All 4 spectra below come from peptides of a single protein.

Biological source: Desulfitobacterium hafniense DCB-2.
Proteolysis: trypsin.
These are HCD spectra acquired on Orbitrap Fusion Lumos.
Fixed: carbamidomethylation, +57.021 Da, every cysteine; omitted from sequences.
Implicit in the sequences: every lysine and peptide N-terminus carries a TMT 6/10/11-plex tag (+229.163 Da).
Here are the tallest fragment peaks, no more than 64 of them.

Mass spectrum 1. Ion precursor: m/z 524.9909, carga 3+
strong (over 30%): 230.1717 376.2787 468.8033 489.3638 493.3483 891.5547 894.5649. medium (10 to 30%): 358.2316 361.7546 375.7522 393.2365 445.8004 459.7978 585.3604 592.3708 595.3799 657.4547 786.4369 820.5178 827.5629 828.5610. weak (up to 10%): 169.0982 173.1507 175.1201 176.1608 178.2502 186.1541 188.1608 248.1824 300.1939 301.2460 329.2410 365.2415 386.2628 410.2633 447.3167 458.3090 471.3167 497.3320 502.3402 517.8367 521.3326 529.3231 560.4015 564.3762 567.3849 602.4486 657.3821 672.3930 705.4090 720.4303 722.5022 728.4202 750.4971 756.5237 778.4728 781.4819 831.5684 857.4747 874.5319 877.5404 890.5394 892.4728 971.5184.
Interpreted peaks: y1 376.28; y2 489.36; y3 602.45; b1 358.23; b2 471.32; b3 585.36; b4 672.39; b5 786.44; b6 857.47; b7 971.52; tag ion 230.17
Top hit: QLNSNANIIK, high

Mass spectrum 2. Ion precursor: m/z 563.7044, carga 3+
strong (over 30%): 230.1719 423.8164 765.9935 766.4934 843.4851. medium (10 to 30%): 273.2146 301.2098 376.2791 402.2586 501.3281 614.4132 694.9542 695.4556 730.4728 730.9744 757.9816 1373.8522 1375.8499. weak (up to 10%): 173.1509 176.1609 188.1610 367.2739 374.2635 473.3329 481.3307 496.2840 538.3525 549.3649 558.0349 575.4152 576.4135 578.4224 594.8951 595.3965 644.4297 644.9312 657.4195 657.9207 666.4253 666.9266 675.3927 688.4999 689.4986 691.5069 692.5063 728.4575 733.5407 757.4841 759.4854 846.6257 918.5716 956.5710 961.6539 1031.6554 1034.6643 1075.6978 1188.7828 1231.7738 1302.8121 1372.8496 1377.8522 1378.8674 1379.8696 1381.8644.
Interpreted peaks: y1 376.28; y2 733.54; y2^2 367.27; y3 846.63; y3^2 423.82; y4 961.65; y4^2 481.33; y5 1075.70; y5^2 538.35; y6 1188.78; y6^2 594.90; y7^2 644.43; y8^2 694.95; b1 301.21; b2 402.26; b3 501.33; b4 614.41; b5 728.46; b6 843.49; b7 956.57; b8^2 657.42; a1 273.21; a2 374.26; a3 473.33; parent-17^3 558.03; tag ion 230.17; y6^2 13C 595.40; y7^2 13C 644.93; b8^2 13C 657.92; y8^2 13C 695.46
Top hit: ATVLNDIKK, high

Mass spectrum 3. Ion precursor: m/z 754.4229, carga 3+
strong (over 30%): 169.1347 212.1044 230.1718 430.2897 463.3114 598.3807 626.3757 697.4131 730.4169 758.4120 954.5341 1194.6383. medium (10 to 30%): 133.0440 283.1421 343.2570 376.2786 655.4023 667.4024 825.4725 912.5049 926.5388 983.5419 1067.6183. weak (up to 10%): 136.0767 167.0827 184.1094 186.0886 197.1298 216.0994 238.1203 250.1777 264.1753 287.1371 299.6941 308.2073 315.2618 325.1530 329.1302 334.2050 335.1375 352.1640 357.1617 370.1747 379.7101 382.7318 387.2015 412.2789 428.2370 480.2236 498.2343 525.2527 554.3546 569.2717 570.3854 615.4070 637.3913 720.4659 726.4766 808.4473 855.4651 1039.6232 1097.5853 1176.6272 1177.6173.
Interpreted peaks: y1 376.28; y2 463.31; y3 626.38; y4 697.41; y5 825.47; y6 912.50; y7 983.54; y8 1097.59; y9 1194.64; b1 343.26; b2 430.29; b4 598.38; b5 758.41; b6 855.47; b7 954.53; b8 1067.62; y5-17 808.45; y9-18 1176.63; y9-17 1177.62; b2-18 412.28; a1 315.26; a4 570.39; a5 730.42; a7 926.54; a8 1039.62; int. PV-28 169.13; int. PN-28 184.11; int. NA 186.09; int. PV 197.13; int. PN 212.10; int. SQ 216.10; int. PNA 283.14; int. ASQ 287.14; int. PAC 329.13; int. CPV 357.16; int. PNAS 370.17; int. PNASQ 498.23; int. PACPV 525.25; int. PNASQA 569.27; imm C(cam) 133.04; imm Y 136.08; tag ion 230.17
Top hit: ISPACPVIPNASQAYSK, high

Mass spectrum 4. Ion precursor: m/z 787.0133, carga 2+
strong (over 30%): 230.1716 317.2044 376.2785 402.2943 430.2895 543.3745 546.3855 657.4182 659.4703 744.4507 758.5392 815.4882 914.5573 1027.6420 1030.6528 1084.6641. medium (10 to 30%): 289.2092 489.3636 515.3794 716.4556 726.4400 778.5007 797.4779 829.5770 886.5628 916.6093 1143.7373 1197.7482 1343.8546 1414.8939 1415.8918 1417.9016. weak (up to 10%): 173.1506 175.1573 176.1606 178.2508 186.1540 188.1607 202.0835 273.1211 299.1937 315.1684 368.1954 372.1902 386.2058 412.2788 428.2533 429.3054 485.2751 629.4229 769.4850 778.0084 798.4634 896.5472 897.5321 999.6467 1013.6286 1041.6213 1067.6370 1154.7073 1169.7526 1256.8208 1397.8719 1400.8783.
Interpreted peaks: y1 376.28; y2 489.36; y3 546.39; y4 659.47; y5 758.54; y6 829.58; y7 916.61; y8 1030.65; y9 1143.74; y10 1256.82; b1 317.20; b2 430.29; b3 543.37; b4 657.42; b5 744.45; b6 815.49; b7 914.56; b8 1027.64; b9 1084.66; b10 1197.75; y8-17 1013.63; b2-18 412.28; b5-18 726.44; b6-18 797.48; b6-17 798.46; b7-18 896.55; b7-17 897.53; b9-17 1067.64; a1 289.21; a2 402.29; a3 515.38; a4 629.42; a5 716.46; a7 886.56; a8 999.65; a10 1169.75; parent-18^2 778.01; parent-17^2 778.50; int. NS 202.08; int. NSA 273.12; int. INS 315.17; int. NSAV 372.19; int. INSA 386.21; int. IINS 428.25; tag ion 230.17
Top hit: SIINSAVIGIK, high

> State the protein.
Radical SAM domain protein (Dhaf_4178, B8FTU4).

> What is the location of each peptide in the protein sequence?
SIINSAVIGIK (103-113), QLNSNANIIK (114-123), ISPACPVIPNASQAYSK (172-188), ATVLNDIKK (224-232).

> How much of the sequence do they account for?
Covered: 47 of 440 residues = 11%.